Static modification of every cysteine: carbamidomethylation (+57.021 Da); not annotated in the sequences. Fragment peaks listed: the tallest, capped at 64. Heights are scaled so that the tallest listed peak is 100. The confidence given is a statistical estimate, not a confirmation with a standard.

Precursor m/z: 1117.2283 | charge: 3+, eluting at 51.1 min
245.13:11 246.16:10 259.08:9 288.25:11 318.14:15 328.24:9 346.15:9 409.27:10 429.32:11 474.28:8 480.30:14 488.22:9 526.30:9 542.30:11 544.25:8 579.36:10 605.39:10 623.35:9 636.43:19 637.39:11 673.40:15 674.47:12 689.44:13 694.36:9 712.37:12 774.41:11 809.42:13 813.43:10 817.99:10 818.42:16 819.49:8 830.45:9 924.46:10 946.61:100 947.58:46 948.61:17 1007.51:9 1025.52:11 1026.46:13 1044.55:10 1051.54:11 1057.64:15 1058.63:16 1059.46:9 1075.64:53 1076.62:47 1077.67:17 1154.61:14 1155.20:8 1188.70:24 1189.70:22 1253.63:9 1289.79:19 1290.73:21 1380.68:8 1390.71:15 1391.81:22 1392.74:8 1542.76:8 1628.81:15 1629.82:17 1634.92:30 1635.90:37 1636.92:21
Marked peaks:
mz,ion
318.14,b3-H2O+
409.27,y3+
480.30,y4+
542.30,a5+
579.36,y5+
623.35,b6-H2O+
636.43,y6+
694.36,b7-H2O+
712.37,b7+
813.43,b8+
817.99,y15++
924.46,b9-H2O+
946.61,y9+
947.58,y9+ M+1
1025.52,b10-H2O+
1057.64,y10-H2O+
1058.63,y10-NH3+
1059.46,y10-NH3+ M+1
1075.64,y10+
1188.70,y11+
1189.70,y11+ M+1
1289.79,y12+
1390.71,y13+ or y27++
1634.92,y15+
1635.90,y15+ M+1
Potential peptides:
1. STFFSAATETPVASGNFPFTTIEPNVGVAYVK (confidence 90%)
Mods: none | Formula: C155H229N35O48 | Explained intensity: 52% | Bond coverage: 11 of 31 | Protein: GTP-binding protein HSR1-related (Nmar_1534, A9A4X6) | Taxon: Nitrosopumilus maritimus

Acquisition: This one is from Nitrosopumilus maritimus SCM1. The sample: strain: SCM1; material: whole cells; medium: trace metal clean medium with 1 mM ammonia. The peptides come from proteins digested with trypsin. Instrument | Orbitrap Fusion. Fragments were measured at unit resolution, so match them within 0.5 m/z.